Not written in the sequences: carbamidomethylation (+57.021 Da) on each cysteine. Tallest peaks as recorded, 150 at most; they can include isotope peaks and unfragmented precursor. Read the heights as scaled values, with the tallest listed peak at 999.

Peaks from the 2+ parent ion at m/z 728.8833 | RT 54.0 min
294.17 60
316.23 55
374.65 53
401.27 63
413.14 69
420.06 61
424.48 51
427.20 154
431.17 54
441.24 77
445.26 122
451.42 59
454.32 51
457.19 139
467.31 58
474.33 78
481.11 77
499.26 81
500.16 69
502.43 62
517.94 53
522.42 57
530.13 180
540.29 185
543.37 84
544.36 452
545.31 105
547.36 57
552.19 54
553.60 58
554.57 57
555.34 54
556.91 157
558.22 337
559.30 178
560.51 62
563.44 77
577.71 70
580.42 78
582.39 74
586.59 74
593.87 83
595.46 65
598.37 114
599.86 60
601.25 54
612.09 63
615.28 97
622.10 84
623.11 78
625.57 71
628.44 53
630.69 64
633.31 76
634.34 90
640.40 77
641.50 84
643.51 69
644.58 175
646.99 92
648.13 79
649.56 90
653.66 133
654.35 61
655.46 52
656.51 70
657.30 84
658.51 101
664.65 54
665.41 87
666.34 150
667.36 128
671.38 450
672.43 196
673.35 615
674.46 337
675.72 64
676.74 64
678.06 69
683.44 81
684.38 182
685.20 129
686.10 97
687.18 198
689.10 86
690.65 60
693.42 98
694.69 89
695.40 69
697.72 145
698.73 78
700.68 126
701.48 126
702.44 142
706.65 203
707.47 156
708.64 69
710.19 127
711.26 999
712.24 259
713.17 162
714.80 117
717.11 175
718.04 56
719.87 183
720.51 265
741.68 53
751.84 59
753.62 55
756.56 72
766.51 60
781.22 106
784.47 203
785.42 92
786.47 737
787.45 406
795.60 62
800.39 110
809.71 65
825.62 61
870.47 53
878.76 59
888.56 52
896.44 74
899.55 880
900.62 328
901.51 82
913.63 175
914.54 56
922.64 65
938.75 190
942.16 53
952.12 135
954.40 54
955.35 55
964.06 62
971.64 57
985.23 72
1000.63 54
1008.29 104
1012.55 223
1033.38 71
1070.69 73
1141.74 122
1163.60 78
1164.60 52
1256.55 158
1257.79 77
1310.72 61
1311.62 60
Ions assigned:
mz,ion
294.17,y2 +FK
457.19,y3 +Y
544.36,y4 +S
673.35,y5 +E
786.47,y6 +I
899.55,y7 +L
1012.55,y8 +L
1141.74,y9 +E
1256.55,y10 +D
316.23,b3 +LSD
445.26,b4 +E
558.22,b5 +L
671.38,b6 +L
784.47,b7 +I
913.63,b8 +E
1000.63,b9 +S
1163.60,b10 +Y
1310.72,b11 +F
427.20,b4-H2O
540.29,b5-H2O
766.51,b7-H2O
719.87,parent-H2O++
545.31,y4 M+1
672.43,b6 M+1
674.46,y5 M+1
785.42,b7 M+1
787.45,y6 M+1
900.62,y7 M+1
914.54,b8 M+1
1164.60,b10 M+1
1311.62,b11 M+1
Match: LSDELLIESYFK - high, 99%
PTMs: none
Monoisotopic mass: 1455.7497 Da
Matched intensity: 38%
Backbone bonds with an ion: 10 of 11
From protein: Sporulation inhibitor sda (sda, Q7WY62)
Taxon: Bacillus subtilis
Neutral mass: 1455.752 Da
Stretches of unproven order: L1-S2

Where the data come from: organism=Bacillus subtilis subsp. subtilis str. 168. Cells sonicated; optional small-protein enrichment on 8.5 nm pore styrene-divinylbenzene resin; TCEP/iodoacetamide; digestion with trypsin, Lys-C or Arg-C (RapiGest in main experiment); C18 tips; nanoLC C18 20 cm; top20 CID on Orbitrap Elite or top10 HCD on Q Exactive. Recorded for this sample: strain: 168 trp+; material: cells (intracellular proteins); extract: Lys-C digest; method: LTQ Orbitrap Elite, CID. Digested with trypsin. Precursors were fragmented using CID. Fragment tolerance: 0.5 m/z.